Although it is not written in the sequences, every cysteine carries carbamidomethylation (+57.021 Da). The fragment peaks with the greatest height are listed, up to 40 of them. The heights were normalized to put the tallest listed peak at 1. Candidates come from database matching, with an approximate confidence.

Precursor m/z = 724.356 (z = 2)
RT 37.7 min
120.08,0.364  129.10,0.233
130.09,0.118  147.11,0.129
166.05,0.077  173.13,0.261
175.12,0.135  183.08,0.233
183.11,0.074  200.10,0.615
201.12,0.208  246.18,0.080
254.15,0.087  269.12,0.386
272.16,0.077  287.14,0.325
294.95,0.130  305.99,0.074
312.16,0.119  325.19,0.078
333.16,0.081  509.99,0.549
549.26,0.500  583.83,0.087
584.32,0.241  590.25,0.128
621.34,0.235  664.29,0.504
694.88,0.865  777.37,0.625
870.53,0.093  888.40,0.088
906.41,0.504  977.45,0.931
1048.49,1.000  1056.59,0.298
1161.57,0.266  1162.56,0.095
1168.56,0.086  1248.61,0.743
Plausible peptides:
  AQSLAAEIDTASRD [0.99]
PTMs: none
Formula: C58H98N18O25
Matched intensity: 63%
Protein match: Rab11 family-interacting protein 4 (RAB11FIP4, Q86YS3)
Position in protein: 585-598
Taxon: Homo sapiens
Precursor neutral mass: 1446.697 Da
Order not shown by the fragments: A1-Q2, T10-D14
Ions assigned:
* 173.13 = SL-CO internal
* 183.08 = b2-NH3
* 183.11 = SL-H2O internal
* 200.10 = b2
* 201.12 = SL internal
* 254.15 = SLA-H2O internal
* 269.12 = b3-H2O
* 272.16 = SLA internal
* 287.14 = b3
* 549.26 = y5
* 664.29 = y6
* 777.37 = y7
* 888.40 = y8-H2O
* 906.41 = y8
* 977.45 = y9
* 1048.49 = y10
* 1161.57 = y11
* 1248.61 = y12

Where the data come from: Taxonomy: Homo sapiens. Tandem mass spectra were obtained by HCD.